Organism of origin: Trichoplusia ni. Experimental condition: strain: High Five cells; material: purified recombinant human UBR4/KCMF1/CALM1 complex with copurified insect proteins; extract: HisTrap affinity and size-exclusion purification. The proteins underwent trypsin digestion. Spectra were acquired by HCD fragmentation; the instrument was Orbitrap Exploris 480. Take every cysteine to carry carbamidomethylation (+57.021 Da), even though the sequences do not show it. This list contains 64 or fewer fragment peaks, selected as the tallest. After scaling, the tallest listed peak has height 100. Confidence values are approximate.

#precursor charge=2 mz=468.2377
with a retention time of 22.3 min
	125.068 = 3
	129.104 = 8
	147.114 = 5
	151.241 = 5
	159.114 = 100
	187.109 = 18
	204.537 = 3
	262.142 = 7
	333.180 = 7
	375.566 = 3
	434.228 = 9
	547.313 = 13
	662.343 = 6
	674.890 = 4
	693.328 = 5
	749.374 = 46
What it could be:
1. SVSDLTADK - 99%
Elemental formula: C38H66N10O17
Theoretical neutral mass: 934.4607 Da
Bonds covered: 7 of 8
Source protein: MOG interacting and ectopic P-granules protein 1 (LOC113495618, A0A7E5VPI2)
Observed mass: 934.461 Da
Order not fixed by the main ion series: S1-V2
Peak assignments: {"y1-H2O": 129.10, "y1": 147.11, "a2": 159.11, "b2": 187.11, "y2": 262.14, "y3": 333.18, "y4": 434.23, "y5": 547.31, "y6": 662.34, "y7": 749.37}